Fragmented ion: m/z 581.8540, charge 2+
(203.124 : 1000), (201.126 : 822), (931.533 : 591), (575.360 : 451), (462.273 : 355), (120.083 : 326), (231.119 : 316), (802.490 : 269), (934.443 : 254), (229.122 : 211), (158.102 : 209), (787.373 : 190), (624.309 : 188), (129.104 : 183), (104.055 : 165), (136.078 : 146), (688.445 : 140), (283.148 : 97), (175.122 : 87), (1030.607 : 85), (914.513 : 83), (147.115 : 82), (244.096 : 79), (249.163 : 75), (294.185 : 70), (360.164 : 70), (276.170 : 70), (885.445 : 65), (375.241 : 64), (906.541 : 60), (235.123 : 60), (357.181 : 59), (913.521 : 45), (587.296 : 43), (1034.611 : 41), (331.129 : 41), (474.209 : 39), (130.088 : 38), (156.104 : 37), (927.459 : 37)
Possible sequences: no confident match

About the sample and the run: Conditions of this sample: material: bacterial cells; medium: meat simulation medium; time: exponential growth phase. Proteolytic enzyme: trypsin. The peptide ions were fragmented by HCD; the mass spectrometer was Q Exactive HF-X.